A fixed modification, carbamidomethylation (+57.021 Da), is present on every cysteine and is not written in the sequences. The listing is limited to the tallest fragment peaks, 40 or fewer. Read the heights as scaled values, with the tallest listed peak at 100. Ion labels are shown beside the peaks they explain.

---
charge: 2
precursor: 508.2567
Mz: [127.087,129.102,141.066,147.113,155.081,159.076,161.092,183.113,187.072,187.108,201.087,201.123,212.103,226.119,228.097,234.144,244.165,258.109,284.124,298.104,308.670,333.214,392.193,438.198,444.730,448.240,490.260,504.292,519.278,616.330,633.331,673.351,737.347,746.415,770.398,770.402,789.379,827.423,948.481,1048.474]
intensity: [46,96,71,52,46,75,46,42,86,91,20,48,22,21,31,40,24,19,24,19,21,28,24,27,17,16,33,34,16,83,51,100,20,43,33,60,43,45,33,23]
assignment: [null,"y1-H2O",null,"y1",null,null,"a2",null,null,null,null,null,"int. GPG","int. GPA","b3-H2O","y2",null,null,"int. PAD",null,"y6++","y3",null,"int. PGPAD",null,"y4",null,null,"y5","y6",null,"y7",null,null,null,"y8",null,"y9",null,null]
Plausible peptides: {"TSGPGPADVSK": "99%"}
Modified residues: none; Molecular formula: C42H70N12O17; Error: +0.6 ppm; Bond coverage: 9 of 10; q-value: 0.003; Protein match: Filamin-A (Flna, Q8BTM8); Residues: 2549-2559; Taxon: Mus musculus; Measured neutral mass: 1014.499 Da; Peptide ends: one end was not made by the enzyme; Order taken from the database: T1-S2

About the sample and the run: Source organism: Mus musculus. Conditions of this sample: material: small intestine-derived extracellular vesicles; treatment: high-fat diet; extract: ultracentrifugation and sucrose cushion EV pellet. Protease for the digest: trypsin. The spectra were recorded on Q Exactive HF.